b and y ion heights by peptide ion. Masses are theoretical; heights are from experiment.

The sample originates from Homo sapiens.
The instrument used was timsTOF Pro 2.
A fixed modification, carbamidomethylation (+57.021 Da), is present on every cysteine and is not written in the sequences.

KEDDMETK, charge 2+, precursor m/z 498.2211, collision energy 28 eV
248.160	746	y2
373.172	689	b3
377.203	436	y3
488.199	459	b4
508.244	287	y4
619.239	528	b5
623.271	999	y5
738.297	494	y6
748.282	597	b6
849.329	402	b7
867.340	436	y7

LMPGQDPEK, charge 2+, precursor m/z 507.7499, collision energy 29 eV
245.132	296	b2
276.155	393	y2
373.208	455	y3
488.235	69	y4
616.294	262	y5
642.292	90	b6
673.315	379	y6
770.368	999	y7

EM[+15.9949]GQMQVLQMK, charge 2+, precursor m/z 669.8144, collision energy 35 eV
519.296	999	y4
618.364	461	y5
746.423	845	y6
877.463	999	y7
1062.543	845	y9

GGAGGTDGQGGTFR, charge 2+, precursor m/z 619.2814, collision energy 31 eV
401.178	639	b6
516.205	116	b7
537.278	999	y5
665.337	476	y6
722.358	651	y7
837.385	128	y8
938.433	500	y9
995.454	244	y10
1052.476	244	y11

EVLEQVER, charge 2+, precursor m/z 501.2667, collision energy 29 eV
229.118	338	b2
304.162	236	y2
403.230	546	y3
471.245	375	b4
531.289	314	y4
660.331	999	y5
773.415	537	y6
872.484	97	y7

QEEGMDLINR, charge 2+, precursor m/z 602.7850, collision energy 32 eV
258.108	235	b2
289.162	428	y2
387.151	344	b3
402.246	823	y3
515.330	747	y4
630.357	999	y5
690.240	118	b6
761.397	176	y6
818.419	613	y7
947.461	823	y8
1076.504	201	y9

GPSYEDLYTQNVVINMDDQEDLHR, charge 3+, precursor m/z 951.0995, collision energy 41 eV
242.114	555	b3
312.178	500	y2
399.199	291	y6 2+
405.177	624	b4
425.262	402	y3
456.712	611	y7 2+
534.219	611	b5
540.289	305	y4
579.746	708	y9 2+
636.767	541	y10 2+
649.246	153	b6
669.331	458	y5
693.309	389	y11 2+
742.844	555	y12 2+
762.330	736	b7
792.378	444	y13 2+
797.390	305	y6
912.417	624	y7
913.429	708	y15 2+
925.394	416	b8
963.952	416	y16 2+
1026.442	305	b9
1027.444	347	y8
1045.484	347	y17 2+
1102.026	638	y18 2+
1154.500	139	b10
1158.484	999	y9
1159.540	611	y19 2+
1224.061	166	y20 2+
1268.543	166	b11
1272.527	153	y10
1305.593	139	y21 2+

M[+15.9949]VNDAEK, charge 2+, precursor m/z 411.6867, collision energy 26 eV
276.155	639	y2
347.193	220	y3
361.154	999	b3
462.219	919	y4
476.181	739	b4
576.262	200	y5
675.331	200	y6

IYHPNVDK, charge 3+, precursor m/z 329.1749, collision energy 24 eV
355.185	815	y6 2+
414.214	999	b3
475.251	415	y4
572.304	784	y5
625.309	830	b5